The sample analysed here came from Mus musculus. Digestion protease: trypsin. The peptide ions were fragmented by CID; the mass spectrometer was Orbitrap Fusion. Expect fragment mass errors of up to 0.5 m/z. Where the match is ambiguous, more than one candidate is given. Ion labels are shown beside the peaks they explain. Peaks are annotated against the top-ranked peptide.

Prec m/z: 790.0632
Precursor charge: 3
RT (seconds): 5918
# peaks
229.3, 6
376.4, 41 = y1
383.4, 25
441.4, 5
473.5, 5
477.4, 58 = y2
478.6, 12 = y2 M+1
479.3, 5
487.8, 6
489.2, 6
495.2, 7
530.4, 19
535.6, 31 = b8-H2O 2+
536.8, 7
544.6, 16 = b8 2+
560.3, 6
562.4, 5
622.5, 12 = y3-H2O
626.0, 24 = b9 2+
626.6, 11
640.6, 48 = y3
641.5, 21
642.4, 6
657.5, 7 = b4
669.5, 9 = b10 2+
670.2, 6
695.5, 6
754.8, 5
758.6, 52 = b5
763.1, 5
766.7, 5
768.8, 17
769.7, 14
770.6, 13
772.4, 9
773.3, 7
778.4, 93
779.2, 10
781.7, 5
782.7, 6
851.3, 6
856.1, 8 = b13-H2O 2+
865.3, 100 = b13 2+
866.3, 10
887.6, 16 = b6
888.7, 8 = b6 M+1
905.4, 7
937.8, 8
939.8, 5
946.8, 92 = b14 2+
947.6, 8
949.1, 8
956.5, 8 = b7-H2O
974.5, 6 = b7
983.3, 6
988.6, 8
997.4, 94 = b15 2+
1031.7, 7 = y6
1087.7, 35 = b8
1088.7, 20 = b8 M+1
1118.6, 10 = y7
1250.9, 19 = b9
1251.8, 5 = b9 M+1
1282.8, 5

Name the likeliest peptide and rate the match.
[TMT6plex]-VC[Carbamidomethyl]PATESIYSDEFYTK[TMT6plex] (prob. 99%)

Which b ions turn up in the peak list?
b4, b5, b6, b7, b8, b9, b10, b13, b14 and b15.

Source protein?
Ubiquitin-like modifier-activating enzyme 6 (Uba6, Q8C7R4), residues 545 to 560.

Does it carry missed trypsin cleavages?
No missed cleavages.

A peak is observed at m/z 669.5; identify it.
The peak at m/z 669.5 comes from b10 2+, that is, the first 10 residues (VCPATESIYS), charge 2+.